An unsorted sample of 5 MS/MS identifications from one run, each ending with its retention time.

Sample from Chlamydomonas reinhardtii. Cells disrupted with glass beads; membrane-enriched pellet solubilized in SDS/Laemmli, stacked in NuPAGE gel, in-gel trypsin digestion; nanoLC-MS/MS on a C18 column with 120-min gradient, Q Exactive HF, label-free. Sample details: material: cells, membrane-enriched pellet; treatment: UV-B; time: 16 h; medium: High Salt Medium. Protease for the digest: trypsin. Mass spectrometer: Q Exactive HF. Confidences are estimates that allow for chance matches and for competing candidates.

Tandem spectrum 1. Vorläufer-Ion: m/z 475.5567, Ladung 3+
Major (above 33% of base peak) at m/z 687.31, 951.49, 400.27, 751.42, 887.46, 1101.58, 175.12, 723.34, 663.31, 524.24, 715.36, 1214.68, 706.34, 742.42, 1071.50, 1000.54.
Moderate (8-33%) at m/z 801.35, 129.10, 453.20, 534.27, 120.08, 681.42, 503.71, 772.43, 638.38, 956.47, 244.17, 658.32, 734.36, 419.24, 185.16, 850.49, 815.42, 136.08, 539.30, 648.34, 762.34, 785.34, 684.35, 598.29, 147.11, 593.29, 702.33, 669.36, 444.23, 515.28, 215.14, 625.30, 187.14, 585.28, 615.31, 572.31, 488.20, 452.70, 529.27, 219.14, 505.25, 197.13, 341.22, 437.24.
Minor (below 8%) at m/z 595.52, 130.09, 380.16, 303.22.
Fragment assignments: [(175.12, "y1"), (419.24, "y3"), (503.71, "b8 2+"), (534.27, "y4"), (625.30, "b5"), (663.31, "y5"), (734.36, "a6"), (762.34, "b6"), (956.47, "y7"), (1071.50, "y8")]
Best hit: (pyro)-QEIDRHEDMLR (0.99)
Apparently also in the isolation window: VLLTLDEKDPKR/3 at m/z 476.28, with y2 303.22, y3 400.27, y6 772.43, y7 887.46, y8 1000.54, y9 1101.58, y10 1214.68
Recorded at 15.5 min

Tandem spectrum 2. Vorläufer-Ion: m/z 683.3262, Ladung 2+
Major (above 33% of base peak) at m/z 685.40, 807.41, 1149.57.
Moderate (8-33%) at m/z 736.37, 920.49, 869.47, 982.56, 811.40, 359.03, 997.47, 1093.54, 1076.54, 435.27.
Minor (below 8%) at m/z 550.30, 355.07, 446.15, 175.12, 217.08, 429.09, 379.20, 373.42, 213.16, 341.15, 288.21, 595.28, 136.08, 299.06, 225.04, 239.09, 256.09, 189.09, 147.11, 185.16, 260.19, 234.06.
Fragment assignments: [(175.12, "y1"), (189.09, "a2"), (217.08, "b2"), (256.09, "b3-H2O"), (288.21, "y2"), (435.27, "y3"), (446.15, "b5"), (550.30, "y4"), (736.37, "y5"), (807.41, "y6"), (920.49, "y7"), (1149.57, "y10")]
Best hit: TDGGDIAWDFIR (0.99)
Recorded at 71.2 min

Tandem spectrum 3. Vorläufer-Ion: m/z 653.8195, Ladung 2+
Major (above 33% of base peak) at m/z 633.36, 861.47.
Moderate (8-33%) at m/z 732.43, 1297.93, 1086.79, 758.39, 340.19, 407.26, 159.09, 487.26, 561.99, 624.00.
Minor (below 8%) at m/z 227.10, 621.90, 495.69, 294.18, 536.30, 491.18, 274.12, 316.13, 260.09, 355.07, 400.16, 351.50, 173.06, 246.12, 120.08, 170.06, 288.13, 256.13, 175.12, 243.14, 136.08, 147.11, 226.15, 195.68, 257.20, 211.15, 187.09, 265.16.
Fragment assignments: [(120.08, "immonium F"), (147.11, "y1"), (159.09, "immonium W"), (173.06, "b2"), (227.10, "internal-PE"), (246.12, "internal-SW-CO"), (260.09, "b3"), (274.12, "internal-SW"), (288.13, "internal-WE-CO"), (294.18, "y2"), (316.13, "internal-WE"), (340.19, "internal-PEL"), (407.26, "y3"), (487.26, "internal-PELF"), (536.30, "y4"), (633.36, "y5"), (732.43, "y6"), (861.47, "y7")]
Best hit: DGSWEVPELFK (0.99)
Recorded at 76.5 min

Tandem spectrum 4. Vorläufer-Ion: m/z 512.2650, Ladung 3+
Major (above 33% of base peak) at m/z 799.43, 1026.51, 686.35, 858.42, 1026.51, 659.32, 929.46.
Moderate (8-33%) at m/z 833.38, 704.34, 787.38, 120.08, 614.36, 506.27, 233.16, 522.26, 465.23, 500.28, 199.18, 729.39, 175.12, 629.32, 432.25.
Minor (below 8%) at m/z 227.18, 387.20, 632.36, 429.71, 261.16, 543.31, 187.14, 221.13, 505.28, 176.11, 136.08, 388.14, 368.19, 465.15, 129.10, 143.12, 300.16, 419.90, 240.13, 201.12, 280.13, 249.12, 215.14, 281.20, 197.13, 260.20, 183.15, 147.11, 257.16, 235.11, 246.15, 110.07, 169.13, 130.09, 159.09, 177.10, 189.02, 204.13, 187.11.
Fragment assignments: [(110.07, "immonium H"), (120.08, "immonium F"), (175.12, "y1"), (233.16, "a2"), (240.13, "internal-PAA"), (246.15, "y2"), (261.16, "b2"), (429.71, "y7 2+"), (465.23, "y8 2+"), (522.26, "y4"), (659.32, "y5"), (787.38, "y6"), (858.42, "y7"), (929.46, "y8"), (1026.51, "y9")]
Best hit: FLFTPAAQHEFAR (0.99)
Recorded at 41.5 min

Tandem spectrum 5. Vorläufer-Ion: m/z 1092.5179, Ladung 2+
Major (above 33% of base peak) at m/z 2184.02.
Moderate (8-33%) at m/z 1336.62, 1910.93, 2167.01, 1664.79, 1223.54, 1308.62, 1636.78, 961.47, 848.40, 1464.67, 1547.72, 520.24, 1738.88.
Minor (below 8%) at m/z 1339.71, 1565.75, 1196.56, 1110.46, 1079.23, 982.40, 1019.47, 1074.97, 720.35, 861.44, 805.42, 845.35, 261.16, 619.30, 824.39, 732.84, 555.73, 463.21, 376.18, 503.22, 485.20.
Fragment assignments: [(261.16, "y2"), (376.18, "y3"), (463.21, "y4"), (503.22, "y5-NH3"), (520.24, "y5"), (555.73, "b11 2+"), (619.30, "y6"), (720.35, "y7"), (732.84, "b15 2+"), (805.42, "y16 2+"), (824.39, "b17-NH3 2+"), (845.35, "b9"), (848.40, "y9"), (861.44, "y17-NH3 2+"), (982.40, "b10"), (1019.47, "b21 2+"), (1110.46, "b11"), (1223.54, "b12"), (1308.62, "a13"), (1336.62, "b13"), (1339.71, "y13"), (1464.67, "b15"), (1547.72, "b16-H2O"), (1565.75, "b16"), (1664.79, "b17"), (1738.88, "y17"), (1910.93, "y19"), (2184.02, "p")]
Best hit: SADGDEGGRHQLIGATVGSDNK (0.99)
Recorded at 12.7 min